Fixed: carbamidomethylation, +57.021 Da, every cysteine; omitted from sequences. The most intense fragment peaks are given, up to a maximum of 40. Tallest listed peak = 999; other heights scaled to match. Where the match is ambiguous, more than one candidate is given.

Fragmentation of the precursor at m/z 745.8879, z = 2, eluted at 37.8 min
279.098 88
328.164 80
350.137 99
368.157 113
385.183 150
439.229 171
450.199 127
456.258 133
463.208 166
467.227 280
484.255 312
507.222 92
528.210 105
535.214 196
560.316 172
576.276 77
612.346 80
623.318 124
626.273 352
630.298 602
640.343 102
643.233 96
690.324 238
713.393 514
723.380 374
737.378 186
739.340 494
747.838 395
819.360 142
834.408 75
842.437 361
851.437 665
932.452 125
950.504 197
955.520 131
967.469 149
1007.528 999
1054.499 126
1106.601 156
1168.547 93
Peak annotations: [(560.316, "y5"), (723.380, "y6"), (851.437, "y7"), (950.504, "y8"), (1007.528, "y9"), (1106.601, "y10"), (385.183, "b4"), (484.255, "b5"), (640.343, "b7"), (834.408, "y7-NH3"), (368.157, "b4-NH3"), (467.227, "b5-NH3"), (623.318, "b7-NH3"), (456.258, "a5"), (612.346, "a7"), (737.378, "precursor-NH3 2+"), (328.164, "internal-VNN")]
Call: GVNNVGVQYNGLTR, strong
Formula: C63H103N21O21
Theoretical neutral mass: 1489.7637 Da
Share of listed intensity explained: 46%
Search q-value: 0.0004
Precursor neutral mass: 1489.761 Da
Order taken from the database: G1-N4, N10-R14

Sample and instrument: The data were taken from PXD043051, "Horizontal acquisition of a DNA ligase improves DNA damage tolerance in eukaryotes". The sample under study is from Adineta vaga. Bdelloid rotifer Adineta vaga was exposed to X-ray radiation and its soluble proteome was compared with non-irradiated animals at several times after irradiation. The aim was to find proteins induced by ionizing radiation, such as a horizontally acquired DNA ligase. Peptides were produced with trypsin as the protease. The experiment used timsTOF Pro as its mass spectrometer.